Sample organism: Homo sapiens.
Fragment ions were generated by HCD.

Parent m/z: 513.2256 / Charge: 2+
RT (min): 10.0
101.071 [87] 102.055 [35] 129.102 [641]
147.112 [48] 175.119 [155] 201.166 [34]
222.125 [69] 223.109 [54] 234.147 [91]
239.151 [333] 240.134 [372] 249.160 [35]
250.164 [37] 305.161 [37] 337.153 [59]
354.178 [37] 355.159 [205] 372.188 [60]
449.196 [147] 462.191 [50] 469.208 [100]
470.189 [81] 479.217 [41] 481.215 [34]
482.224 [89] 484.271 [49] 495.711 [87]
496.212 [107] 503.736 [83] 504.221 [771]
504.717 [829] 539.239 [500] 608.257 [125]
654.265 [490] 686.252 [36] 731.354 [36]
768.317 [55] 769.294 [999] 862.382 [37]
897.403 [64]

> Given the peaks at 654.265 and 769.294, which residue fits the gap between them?
The difference is 115.029, which corresponds to aspartate (D), residue mass 115.027.

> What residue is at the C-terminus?
R = arginine.

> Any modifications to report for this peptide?
Yes - deamidation on N4 and carbamidomethylation on C6.

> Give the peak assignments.
- y(6), 769.294
- precursor-NH3++, 504.717
- precursor-H2O++, 504.221
- y(4), 539.239
- y(5), 654.265
- b(2)-NH3, 240.134
- b(2)-H2O, 239.151
- b(3)-NH3, 355.159
- y(1), 175.119
- y(7)++, 449.196
- b(4)-H2O, 469.208
- y(3), 482.224
- a(1), 101.071
- b(4)-NH3, 470.189
- b(3), 372.188
- b(3)-H2O, 354.178
- y(2)-NH3, 305.161
- b(6)-H2O, 686.252

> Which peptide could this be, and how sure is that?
{"QKDN[Deamidated]GC[Carbamidomethyl]FR": "99%"}

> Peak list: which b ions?
b3.

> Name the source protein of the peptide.
Pregnancy zone protein (PZP, P20742), residues 1080 to 1087; it is shared, with other genes numbering 1.